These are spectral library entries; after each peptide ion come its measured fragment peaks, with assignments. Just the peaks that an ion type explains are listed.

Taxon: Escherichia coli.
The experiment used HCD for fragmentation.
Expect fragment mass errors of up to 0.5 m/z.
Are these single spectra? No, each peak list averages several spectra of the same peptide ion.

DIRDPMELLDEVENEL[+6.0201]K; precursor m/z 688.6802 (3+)
m/z 201.13: 15 = a_2
m/z 229.14: 14 = b_2
m/z 266.23: 8 = y_2
m/z 357.12: 8 = a_3
m/z 385.23: 7 = b_3
m/z 429.31: 19 = b_7 2+
m/z 485.68: 12 = b_8 2+
m/z 500.33: 10 = b_4
m/z 509.34: 18 = y_4
m/z 597.31: 7 = b_5
m/z 638.38: 27 = y_5
m/z 639.41: 8 = y_5 13C
m/z 728.38: 26 = b_6
m/z 729.40: 7 = b_6 13C
m/z 737.44: 28 = y_6
m/z 738.41: 7 = y_6 13C
m/z 829.47: 13 = a_7
m/z 831.42: 8 = y_14-H2O 2+
m/z 857.46: 100 = b_7
m/z 858.42: 36 = b_7 13C
m/z 866.51: 19 = y_7
m/z 867.48: 7 = y_7 13C
m/z 970.50: 73 = b_8
m/z 971.49: 34 = b_8 13C
m/z 981.53: 71 = y_8
m/z 982.49: 27 = y_8 13C
m/z 1083.56: 11 = b_9
m/z 1094.57: 19 = y_9
m/z 1095.59: 11 = y_9 13C
m/z 1198.60: 8 = b_10
m/z 1327.60: 8 = b_11
Probability: 99%

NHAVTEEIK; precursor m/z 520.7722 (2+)
m/z 224.09: 12 = a_2
m/z 235.15: 60 = b_2-NH3
m/z 252.18: 82 = b_2
m/z 260.18: 42 = y_2
m/z 305.25: 9 = b_3-H2O
m/z 306.25: 12 = b_3-NH3
m/z 323.24: 35 = b_3
m/z 371.21: 11 = y_3-H2O
m/z 389.34: 7 = y_3
m/z 405.38: 8 = b_4-NH3
m/z 422.33: 21 = b_4
m/z 423.16: 7 = b_4 13C
m/z 463.84: 46 = y_8 2+
m/z 512.20: 61 = prec-H2O 2+
m/z 518.35: 11 = y_4
m/z 523.34: 6 = b_5
m/z 619.38: 18 = y_5
m/z 652.41: 24 = b_6
m/z 718.46: 32 = y_6
m/z 719.33: 10 = y_6 13C
m/z 764.45: 8 = b_7-NH3
m/z 781.47: 34 = b_7
m/z 782.49: 8 = b_7 13C
m/z 789.50: 100 = y_7
m/z 790.40: 32 = y_7 13C
m/z 894.57: 9 = b_8
Probability: 99%

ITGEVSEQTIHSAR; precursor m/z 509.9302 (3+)
m/z 201.12: 21 = b_4 2+
m/z 215.20: 37 = b_2
m/z 246.23: 24 = y_2
m/z 333.21: 73 = y_3
m/z 373.27: 23 = a_4
m/z 401.14: 24 = b_4
m/z 470.31: 64 = y_4
m/z 514.89: 58 = y_9 2+
m/z 564.47: 88 = y_10 2+
m/z 583.32: 55 = y_5
m/z 657.64: 99 = y_12 2+
m/z 684.46: 47 = y_6
m/z 685.39: 22 = y_6 13C
m/z 707.94: 84 = y_13 2+
m/z 812.49: 32 = y_7
m/z 941.52: 43 = y_8
m/z 942.41: 32 = y_8 13C
m/z 1011.49: 22 = y_9-NH3
m/z 1028.51: 100 = y_9
m/z 1029.58: 36 = y_9 13C
m/z 1127.64: 24 = y_10
Probability: 99%